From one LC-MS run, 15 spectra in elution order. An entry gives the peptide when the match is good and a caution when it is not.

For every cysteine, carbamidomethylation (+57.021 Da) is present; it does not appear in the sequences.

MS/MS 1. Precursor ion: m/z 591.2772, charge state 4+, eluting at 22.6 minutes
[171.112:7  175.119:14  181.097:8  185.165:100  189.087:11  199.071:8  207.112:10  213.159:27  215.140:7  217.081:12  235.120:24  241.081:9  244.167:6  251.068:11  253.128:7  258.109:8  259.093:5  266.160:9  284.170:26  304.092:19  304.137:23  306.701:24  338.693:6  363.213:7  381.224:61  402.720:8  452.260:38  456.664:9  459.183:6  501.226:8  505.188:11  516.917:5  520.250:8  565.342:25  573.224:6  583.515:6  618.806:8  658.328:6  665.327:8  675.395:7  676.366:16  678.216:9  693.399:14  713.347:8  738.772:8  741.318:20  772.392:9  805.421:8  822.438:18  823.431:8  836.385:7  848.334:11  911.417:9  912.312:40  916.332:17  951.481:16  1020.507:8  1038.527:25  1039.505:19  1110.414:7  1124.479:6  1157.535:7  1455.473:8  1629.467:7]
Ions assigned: 284.17: y2 +HK, 381.22: y3 +P, 452.26: y4 +A, 565.34: y5 +I, 823.43: y7 +EE, 1039.51: y9 +SE, 520.25: y9 2+, 213.16: b2 +VI, 1124.48: b9, 266.16: y2-H2O, 363.21: y3-H2O, 676.37: y6-H2O, 338.69: y6-H2O 2+, 805.42: y7-H2O, 185.17: a2
Peptide matches: {"VIYAYHM(+15.99)DDPTSEEEIAPHK picked at isotope +1": "highly likely"}
Monoisotopic mass: 2360.0631 Da
Cleavages seen: 8 of 19
Order not shown by the fragments: V1-I2, Y3-D9, P10-T11, S12-E13, H19-K20

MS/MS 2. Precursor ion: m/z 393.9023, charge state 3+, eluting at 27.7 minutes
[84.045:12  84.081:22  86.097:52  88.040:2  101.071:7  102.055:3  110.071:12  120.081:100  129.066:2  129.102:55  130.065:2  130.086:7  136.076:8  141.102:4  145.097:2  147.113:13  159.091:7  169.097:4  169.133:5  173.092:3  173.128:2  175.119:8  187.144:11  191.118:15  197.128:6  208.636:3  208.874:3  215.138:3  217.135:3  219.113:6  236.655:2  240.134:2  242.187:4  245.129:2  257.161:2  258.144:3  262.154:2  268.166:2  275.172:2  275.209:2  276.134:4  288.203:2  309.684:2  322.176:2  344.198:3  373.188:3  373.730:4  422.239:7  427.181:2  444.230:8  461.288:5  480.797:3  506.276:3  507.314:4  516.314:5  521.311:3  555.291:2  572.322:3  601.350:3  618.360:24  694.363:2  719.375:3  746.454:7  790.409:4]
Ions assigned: 147.11: y1 +K, 275.17: y2 +Q, 422.24: y3 +F, 521.31: y4 +V, 618.36: y5 +P, 309.68: y5 2+, 746.45: y6 +K, 373.73: y6 2+, 480.80: y8 2+ +TL, 516.31: y9 2+ +A, 219.11: b2 +FA, 129.10: y1-H2O, 130.09: y1-NH3, 257.16: y2-H2O, 258.14: y2-NH3, 507.31: y9-H2O 2+, 191.12: a2, 145.10: internal AT-CO, 169.13: internal PV-CO, 173.09: internal AT, 187.14: internal TL-CO, 197.13: internal PV, 215.14: internal TL, 242.19: internal LK, 276.13: internal FQ, 344.20: internal PVF, 84.05: imm Q-NH3, 84.08: imm K-NH3, 86.10: imm L/I, 101.07: imm Q, 120.08: imm F
Peptide matches: {"FATLKPVFQK picked at isotope +1": "almost certain"}
Monoisotopic mass: 1177.6859 Da
Cleavages seen: 8 of 9
Order not shown by the fragments: T3-L4

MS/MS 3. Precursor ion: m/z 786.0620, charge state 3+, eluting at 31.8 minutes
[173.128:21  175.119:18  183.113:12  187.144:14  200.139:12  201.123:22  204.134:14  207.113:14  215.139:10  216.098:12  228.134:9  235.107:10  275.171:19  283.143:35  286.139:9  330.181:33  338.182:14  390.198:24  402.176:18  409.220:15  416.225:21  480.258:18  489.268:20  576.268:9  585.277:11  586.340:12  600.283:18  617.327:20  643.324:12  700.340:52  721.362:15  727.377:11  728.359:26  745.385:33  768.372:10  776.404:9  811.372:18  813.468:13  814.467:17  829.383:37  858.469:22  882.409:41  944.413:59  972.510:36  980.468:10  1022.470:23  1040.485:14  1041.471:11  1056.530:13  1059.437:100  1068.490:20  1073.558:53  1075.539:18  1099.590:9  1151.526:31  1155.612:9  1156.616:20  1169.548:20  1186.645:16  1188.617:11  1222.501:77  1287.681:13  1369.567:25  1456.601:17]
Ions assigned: 204.13: y2 +GK, 275.17: y3 +A, 390.20: y4 +D, 402.18: b3 +YTH, 600.28: b5 +PT, 811.37: b7 +PN, 882.41: b8 +A, 1068.49: b9 +W, 585.28: b10 2+ +T, 1040.49: b18 2+, 728.36: y13-NH3 2+, 1151.53: b10-H2O, 576.27: b10-H2O 2+
Peptide matches: {"YTHPTPNAWTITNIQPEDAGK picked at isotope +2": "highly likely"}
Monoisotopic mass: 2353.1339 Da
Cleavages seen: 9 of 20
Order not shown by the fragments: Y1-H3, P4-T5, P6-N7, I11-E17, G20-K21

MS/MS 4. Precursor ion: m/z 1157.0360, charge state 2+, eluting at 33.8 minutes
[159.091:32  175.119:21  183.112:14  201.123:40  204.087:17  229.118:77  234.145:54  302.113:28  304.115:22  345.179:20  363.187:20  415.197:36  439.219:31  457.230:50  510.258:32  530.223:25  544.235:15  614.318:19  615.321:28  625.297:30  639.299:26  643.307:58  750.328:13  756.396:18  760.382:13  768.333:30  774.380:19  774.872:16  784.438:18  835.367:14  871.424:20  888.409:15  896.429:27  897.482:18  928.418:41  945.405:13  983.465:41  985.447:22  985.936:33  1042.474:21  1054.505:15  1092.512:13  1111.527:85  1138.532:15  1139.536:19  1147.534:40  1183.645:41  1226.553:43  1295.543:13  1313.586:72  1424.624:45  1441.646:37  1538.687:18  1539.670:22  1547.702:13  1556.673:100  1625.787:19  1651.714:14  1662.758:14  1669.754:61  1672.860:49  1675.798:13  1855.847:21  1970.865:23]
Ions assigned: 234.15: y2 +SK, 363.19: y3 +E, 510.26: y4 +F, 639.30: y5 +E, 768.33: y6 +E, 896.43: y7 +K, 983.47: y8 +S, 1054.51: y9 +A, 1111.53: y10 +G, 1226.55: y11 +D, 1313.59: y12 +S, 1441.65: y13 +Q, 1556.67: y14 +D, 1669.75: y15 +L, 1855.85: y16 +W, 928.42: y16 2+, 1970.87: y17 +D, 985.94: y17 2+, 1042.47: y18 2+ +I, 229.12: b2 +EV, 457.23: b4 +ID, 643.31: b5 +W, 756.40: b6 +L, 871.42: b7 +D, 345.18: y3-H2O, 750.33: y6-H2O, 1424.62: y13-NH3, 439.22: b4-H2O, 625.30: b5-H2O, 201.12: a2, 1147.53: precursor-H2O 2+, 302.11: internal DW, 415.20: internal IDW, 530.22: internal DWLD, 159.09: imm W
Peptide matches: {"EVIDWLDQSDGASKEEFESK picked at isotope +1": "almost certain"}
Monoisotopic mass: 2311.0492 Da
Cleavages seen: 17 of 19
Order not shown by the fragments: E1-V2, S19-K20

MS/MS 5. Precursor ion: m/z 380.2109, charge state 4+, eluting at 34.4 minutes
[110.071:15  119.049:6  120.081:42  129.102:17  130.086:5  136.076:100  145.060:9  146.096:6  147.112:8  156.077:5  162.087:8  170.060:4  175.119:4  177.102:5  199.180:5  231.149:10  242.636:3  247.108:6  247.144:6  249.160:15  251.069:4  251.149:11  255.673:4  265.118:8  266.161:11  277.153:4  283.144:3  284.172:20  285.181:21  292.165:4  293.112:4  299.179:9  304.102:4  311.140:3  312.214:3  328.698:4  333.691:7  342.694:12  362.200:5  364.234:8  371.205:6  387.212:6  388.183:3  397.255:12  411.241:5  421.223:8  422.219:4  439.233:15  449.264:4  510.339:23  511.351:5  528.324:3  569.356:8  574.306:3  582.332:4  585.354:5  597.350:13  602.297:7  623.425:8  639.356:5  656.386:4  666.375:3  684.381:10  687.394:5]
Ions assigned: 147.11: y1 +K, 284.17: y2 +H, 397.26: y3 +L, 510.34: y4 +L, 255.67: y4 2+, 623.43: y5 +I, 312.21: y5 2+, 292.17: b2 +KY, 439.23: b3 +F, 602.30: b4 +Y, 129.10: y1-H2O, 130.09: y1-NH3, 266.16: y2-H2O, 449.26: y7-H2O 2+, 421.22: b3-H2O, 411.24: a3, 249.16: internal YI-CO, 251.15: internal LH, 265.12: internal YE-CO, 277.15: internal YI, 283.14: internal YF-CO, 293.11: internal YE, 311.14: internal YF, 364.23: internal LLH, 110.07: imm H, 120.08: imm F, 136.08: imm Y
Peptide matches: {"KYFYEYILLHK picked at isotope +1": "almost certain"}
Monoisotopic mass: 1515.8126 Da
Cleavages seen: 8 of 10
Order not shown by the fragments: K1-Y2, E5-Y6

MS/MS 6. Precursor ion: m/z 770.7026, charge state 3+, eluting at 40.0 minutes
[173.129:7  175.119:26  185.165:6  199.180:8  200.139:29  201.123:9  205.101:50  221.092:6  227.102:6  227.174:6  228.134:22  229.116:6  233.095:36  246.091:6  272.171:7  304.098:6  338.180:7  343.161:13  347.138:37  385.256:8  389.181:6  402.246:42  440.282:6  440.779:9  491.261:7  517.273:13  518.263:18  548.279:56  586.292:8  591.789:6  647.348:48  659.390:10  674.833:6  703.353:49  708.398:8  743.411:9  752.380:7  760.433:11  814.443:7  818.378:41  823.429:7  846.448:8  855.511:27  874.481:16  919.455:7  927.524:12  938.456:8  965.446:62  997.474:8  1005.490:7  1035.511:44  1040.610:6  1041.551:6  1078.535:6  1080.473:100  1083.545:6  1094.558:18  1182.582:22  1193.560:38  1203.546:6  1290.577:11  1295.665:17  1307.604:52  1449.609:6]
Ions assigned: 175.12: y1 +R, 491.26: y4 +SQT, 548.28: y5 +G, 647.35: y6 +V, 760.43: y7 +L, 874.48: y8 +N, 1094.56: y10 +GY, 221.09: b2 +YG, 743.41: y7-NH3, 389.18: b4-H2O
Peptide matches: {"YGSVISFSCDVGYNLVGSQTR picked at isotope +1": "highly likely"}
Monoisotopic mass: 2308.0794 Da
Cleavages seen: 8 of 20
Order not shown by the fragments: Y1-G2, S3-V11, G12-Y13, S18-T20

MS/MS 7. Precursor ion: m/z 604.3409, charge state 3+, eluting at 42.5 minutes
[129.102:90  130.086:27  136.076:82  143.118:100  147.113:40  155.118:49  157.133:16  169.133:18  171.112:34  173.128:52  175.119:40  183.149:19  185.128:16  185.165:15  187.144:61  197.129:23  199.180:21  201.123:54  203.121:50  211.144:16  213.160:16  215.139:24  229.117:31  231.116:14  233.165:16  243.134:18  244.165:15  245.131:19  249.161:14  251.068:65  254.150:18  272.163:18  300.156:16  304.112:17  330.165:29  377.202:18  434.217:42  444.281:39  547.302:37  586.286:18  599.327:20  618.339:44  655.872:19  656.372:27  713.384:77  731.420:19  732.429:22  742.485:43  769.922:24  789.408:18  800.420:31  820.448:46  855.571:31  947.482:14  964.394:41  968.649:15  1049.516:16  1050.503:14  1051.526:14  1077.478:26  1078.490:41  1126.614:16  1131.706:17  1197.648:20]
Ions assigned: 147.11: y1 +K, 444.28: y4 +PVT, 742.49: y7 +GIK, 855.57: y8 +L, 968.65: y9 +I, 1131.71: y10 +Y, 231.12: b2 +VM, 129.10: y1-H2O, 130.09: y1-NH3, 203.12: a2, 136.08: imm Y
Peptide matches: {"VMETAFYILGIKPVTK picked at isotope +1": "highly likely"}
Monoisotopic mass: 1809.0110 Da
Cleavages seen: 7 of 15
Order not shown by the fragments: V1-M2, E3-F6, G10-K12, P13-T15

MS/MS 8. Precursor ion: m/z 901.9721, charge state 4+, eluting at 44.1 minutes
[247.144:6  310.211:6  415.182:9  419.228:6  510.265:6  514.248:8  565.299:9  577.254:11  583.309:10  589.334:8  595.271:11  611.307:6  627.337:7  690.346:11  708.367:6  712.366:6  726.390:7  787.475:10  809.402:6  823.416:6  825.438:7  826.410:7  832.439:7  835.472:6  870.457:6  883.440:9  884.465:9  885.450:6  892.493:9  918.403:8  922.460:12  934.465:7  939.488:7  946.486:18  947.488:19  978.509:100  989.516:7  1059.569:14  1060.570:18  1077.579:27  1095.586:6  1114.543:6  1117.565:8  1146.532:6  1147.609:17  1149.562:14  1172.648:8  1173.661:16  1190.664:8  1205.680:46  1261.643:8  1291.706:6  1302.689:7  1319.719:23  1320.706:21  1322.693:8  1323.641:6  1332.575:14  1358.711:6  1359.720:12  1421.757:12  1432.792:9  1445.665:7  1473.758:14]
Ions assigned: 835.47: y8, 1147.61: y11 +PSQ, 1261.64: y12 +N, 922.46: b8, 510.27: b9 2+ +P, 946.49: y9-NH3, 565.30: y11-H2O 2+, 947.49: y9-NH3 isotope
Peptide matches: {"FAAEEFKVPPATSAIITNDGIGINPSQSAGNVFLK picked at isotope +1": "about even", "FAAEEFKVPPATSAIITN(+0.98)DGIGINPSQSAGNVFLK": "less likely"}

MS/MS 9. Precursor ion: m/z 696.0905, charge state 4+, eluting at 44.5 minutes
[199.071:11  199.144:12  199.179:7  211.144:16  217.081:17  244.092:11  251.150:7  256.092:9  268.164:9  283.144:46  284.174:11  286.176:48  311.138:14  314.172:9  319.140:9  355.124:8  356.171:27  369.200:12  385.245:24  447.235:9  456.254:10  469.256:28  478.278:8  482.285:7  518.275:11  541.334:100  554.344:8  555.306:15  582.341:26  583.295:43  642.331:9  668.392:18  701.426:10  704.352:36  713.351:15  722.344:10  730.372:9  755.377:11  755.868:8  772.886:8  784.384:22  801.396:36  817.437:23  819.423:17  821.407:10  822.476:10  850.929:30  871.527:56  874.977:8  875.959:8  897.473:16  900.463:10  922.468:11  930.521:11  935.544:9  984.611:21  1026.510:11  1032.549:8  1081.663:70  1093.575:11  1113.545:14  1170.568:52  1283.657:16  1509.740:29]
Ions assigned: 284.17: y2 +HK, 447.24: y3 +Y, 518.28: y4 +A, 704.35: y5 +W, 817.44: y6 +I, 930.52: y7 +L, 1093.58: y8 +Y, 1509.74: y12, 755.38: y12 2+, 819.42: y13 2+ +K, 875.96: y14 2+ +I, 1032.55: y17 2+ +DVV, 217.08: b2 +DT, 713.35: b14 2+, 199.07: b2-H2O, 256.09: b3-H2O
Peptide matches: {"DTGDAEQDVVIKPGMMYLIWAYHK picked at isotope +1": "almost certain"}
Monoisotopic mass: 2779.3350 Da
Cleavages seen: 13 of 23
Order not shown by the fragments: D1-T2, G3-Q7, D8-V10, P13-G14, H23-K24

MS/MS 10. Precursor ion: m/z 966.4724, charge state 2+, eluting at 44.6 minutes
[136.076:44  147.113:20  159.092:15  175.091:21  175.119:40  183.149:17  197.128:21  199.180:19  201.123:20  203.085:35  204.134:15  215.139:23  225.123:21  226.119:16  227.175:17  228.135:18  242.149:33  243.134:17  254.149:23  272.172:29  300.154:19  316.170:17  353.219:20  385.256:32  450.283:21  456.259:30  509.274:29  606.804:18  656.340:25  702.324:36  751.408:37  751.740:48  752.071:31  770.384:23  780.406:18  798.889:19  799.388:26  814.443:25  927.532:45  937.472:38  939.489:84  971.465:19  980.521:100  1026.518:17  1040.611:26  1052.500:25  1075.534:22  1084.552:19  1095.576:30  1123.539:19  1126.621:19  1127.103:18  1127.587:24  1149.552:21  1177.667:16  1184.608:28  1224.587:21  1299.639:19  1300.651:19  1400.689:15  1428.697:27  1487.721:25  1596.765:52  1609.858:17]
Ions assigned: 147.11: y1 +K, 204.13: y2 +G, 509.27: y5 +GFT, 656.34: y6 +F, 770.38: y7 +N, 980.52: y9 +PL, 1127.59: y10 +F, 1184.61: y11 +G, 1299.64: y12 +D, 1400.69: y13 +T, 1487.72: y14 +S, 203.09: b2 +AM, 316.17: b3 +I, 799.39: y15-H2O 2+, 175.09: a2, 1300.65: y12 isotope
Peptide matches: {"AMIQSTDGFPLNFGFTGK picked at isotope +1": "almost certain"}
Monoisotopic mass: 1929.9295 Da
Cleavages seen: 13 of 17
Order not shown by the fragments: A1-M2, P10-L11, G14-T16

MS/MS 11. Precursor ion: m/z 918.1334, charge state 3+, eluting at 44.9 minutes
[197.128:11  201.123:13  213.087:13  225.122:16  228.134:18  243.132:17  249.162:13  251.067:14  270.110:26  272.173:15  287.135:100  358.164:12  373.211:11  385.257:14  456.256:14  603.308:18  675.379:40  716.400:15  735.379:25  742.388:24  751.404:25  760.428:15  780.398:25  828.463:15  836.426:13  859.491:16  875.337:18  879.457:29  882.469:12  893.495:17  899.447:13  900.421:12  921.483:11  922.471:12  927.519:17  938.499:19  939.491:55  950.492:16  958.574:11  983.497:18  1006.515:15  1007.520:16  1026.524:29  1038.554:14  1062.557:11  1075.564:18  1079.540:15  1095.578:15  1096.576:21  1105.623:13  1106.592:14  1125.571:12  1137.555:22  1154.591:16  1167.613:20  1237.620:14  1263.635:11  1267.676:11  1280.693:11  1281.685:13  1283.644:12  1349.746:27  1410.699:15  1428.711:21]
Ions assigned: 603.31: y5, 716.40: y6 +L, 879.46: y7 +Y, 1026.52: y8 +F, 1154.59: y9 +Q, 1267.68: y10 +L, 456.26: b4, 742.39: b7 +TAN, 938.50: b9 +PV, 1137.56: y9-NH3, 921.48: b9-NH3, 1106.59: b10-H2O
Peptide matches: {"VKNNTANPVWEETLQFYLDQNVK picked at isotope +2": "more likely than not", "VKNNTAN(+0.98)PVWEETLQFYLDQNVK picked at isotope +1": "less likely"}

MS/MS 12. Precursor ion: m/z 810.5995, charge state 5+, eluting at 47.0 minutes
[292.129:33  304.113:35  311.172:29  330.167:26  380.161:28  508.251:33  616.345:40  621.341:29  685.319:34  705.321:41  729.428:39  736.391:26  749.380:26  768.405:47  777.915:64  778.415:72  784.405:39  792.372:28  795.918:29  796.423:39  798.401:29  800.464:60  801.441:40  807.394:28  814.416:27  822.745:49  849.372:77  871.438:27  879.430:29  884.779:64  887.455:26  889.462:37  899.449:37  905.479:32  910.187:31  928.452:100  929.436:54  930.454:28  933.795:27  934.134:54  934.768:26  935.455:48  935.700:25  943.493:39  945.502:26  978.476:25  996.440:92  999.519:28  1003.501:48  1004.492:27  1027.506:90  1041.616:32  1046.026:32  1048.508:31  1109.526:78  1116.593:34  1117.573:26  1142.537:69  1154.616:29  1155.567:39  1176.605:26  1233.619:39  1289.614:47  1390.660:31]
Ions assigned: 508.25: y4, 621.34: y5 +L, 768.41: y6 +F, 1027.51: y8 +VC, 1155.57: y9 +Q, 1046.03: y17 2+, 784.41: y19 3+ +FI, 1233.62: y20 2+ +D, 822.75: y20 3+, 884.78: y21 3+ +W, 933.80: y22 3+ +F, 311.17: b3 +NPV, 905.48: b8, 1117.57: b10 +PD, 930.45: y15-NH3 2+, 934.13: y22 3+ isotope
Peptide matches: {"NPVTHLKDPDMFWDFITLRPETTHQVCFLFADR picked at isotope +2": "highly likely"}
Monoisotopic mass: 4045.9607 Da
Cleavages seen: 13 of 32
Order not shown by the fragments: N1-V3, T4-D8, P9-D10, F15-I16, T17-H24, V26-C27, F30-R33

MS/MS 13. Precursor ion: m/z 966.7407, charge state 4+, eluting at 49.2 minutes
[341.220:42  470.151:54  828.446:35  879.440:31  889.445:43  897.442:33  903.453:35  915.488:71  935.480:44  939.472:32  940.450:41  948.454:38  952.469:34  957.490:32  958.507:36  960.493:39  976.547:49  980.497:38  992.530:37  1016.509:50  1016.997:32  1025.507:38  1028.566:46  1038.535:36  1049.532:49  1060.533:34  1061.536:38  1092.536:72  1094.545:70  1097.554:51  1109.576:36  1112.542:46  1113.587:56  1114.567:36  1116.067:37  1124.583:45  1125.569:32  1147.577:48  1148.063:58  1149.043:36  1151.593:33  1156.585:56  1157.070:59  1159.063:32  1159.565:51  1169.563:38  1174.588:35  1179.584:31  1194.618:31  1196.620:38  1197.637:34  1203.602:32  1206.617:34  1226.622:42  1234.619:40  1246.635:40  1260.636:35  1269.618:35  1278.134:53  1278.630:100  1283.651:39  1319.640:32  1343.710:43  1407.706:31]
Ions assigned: none
Peptide matches: unidentified

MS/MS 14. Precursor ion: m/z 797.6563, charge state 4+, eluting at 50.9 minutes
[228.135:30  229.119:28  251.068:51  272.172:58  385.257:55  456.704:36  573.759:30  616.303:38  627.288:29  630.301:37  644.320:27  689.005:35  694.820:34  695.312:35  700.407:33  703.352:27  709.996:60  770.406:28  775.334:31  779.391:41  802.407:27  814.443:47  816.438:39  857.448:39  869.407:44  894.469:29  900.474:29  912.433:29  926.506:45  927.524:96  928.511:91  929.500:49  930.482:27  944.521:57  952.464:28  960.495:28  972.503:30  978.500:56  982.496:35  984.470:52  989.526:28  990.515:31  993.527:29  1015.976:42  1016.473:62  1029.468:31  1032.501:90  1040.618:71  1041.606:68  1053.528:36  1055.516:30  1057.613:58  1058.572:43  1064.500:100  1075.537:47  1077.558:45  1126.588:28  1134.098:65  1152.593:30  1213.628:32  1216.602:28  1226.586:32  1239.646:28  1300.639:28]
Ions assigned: 627.29: y5, 869.41: y7 +EI, 982.50: y8 +L, 1053.53: y9 +A, 1216.60: y10 +Y, 1015.98: y17 2+, 1064.50: y18 2+ +P, 710.00: y18 3+, 944.52: b8, 1057.61: b9 +L, 1152.59: y10-CH4SO, 1032.50: y18-CH4SO 2+, 926.51: b8-H2O, 1016.47: y17 2+ isotope
Peptide matches: {"IKPYQNLSLPPSCSVFHYALEIFEGM(+15.99)K picked at isotope +3": "highly likely"}
Monoisotopic mass: 3183.5773 Da
Cleavages seen: 8 of 26
Order not shown by the fragments: I1-S8, P11-H17, E21-I22, F23-K27

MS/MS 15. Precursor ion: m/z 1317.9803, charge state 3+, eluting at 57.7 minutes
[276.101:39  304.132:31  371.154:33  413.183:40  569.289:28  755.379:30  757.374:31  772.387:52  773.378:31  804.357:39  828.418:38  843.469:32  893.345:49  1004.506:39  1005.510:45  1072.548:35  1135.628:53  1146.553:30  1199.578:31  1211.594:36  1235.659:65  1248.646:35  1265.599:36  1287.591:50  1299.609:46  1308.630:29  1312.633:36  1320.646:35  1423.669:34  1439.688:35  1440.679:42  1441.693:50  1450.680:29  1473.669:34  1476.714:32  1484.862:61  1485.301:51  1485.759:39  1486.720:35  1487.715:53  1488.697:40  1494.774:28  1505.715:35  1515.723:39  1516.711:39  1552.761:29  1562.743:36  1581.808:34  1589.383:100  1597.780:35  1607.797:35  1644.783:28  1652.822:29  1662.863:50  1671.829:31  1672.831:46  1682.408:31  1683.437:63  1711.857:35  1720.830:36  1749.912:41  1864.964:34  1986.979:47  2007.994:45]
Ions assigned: none
Peptide matches: not identified

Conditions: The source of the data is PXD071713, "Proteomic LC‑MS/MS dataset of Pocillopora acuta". Sample origin: Pocillopora acuta. Sample details: material: whole larvae (pool of 10); time: stage 4 settler. Digested with trypsin. Instrument: Q Exactive HF; fragmentation: HCD.